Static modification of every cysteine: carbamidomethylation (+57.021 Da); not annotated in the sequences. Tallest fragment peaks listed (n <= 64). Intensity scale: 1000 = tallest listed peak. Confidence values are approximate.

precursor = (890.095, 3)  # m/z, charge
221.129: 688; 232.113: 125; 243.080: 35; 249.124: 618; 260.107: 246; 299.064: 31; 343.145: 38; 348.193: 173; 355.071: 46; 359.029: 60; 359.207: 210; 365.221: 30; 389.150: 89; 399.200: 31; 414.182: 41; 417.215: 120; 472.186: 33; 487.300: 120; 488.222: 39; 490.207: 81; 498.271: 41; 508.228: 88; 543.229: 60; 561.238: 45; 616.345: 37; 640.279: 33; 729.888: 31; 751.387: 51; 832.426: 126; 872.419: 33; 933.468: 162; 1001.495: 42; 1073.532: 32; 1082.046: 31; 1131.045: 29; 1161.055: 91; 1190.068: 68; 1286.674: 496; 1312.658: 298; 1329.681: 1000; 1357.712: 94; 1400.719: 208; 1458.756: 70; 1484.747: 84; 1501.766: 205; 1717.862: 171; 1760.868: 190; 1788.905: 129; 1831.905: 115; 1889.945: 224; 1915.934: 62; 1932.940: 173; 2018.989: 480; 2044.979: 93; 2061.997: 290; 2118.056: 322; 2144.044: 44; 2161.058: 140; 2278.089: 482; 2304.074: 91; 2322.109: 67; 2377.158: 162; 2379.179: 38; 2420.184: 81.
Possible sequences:
  TFVCVETACVTAPQK(carb)TSEEKPSR	probable
Elemental formula: C111H182N32O40S2; Monoisotopic mass: 2667.2633 Da; Explained intensity: 62%; Bond coverage: 15 of 22; Precursor neutral mass: 2667.263 Da; Order not fixed by the main ion series: T1-F2, C9-V10, P13-K15, S17-E18, P21-R23
Interpreted peaks:
mz,ion
221.13,a2
232.11,internal-VC-CO
249.12,b2
260.11,internal-VC
348.19,b3
359.21,y3
389.15,internal-CVE
487.30,y4
488.22,internal-VCVE
498.27,internal-PQK(carb)T
508.23,b4
616.35,y5
751.39,y13 2+
832.43,y7
872.42,y15-NH3 2+
933.47,y8
1161.06,y20 2+
1312.66,y11-NH3
1329.68,y11
1400.72,y12
1484.75,y13-NH3
1501.77,y13
1760.87,y15
1831.91,y16
1915.93,y17-NH3
1932.94,y17
2044.98,y18-NH3
2062.00,y18
2144.04,y19-NH3
2161.06,y19
2304.07,y20-NH3
2420.18,y21

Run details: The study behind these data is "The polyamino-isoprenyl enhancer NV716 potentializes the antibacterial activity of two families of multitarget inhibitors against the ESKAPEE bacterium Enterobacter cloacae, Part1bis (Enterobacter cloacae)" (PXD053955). Species sampled: Enterobacter cloacae. Proteins were cut into peptides with trypsin. Recorded on Q Exactive Plus. These are deconvoluted peaks, so an ion of higher charge, the precursor included, can appear at its 1+ m/z.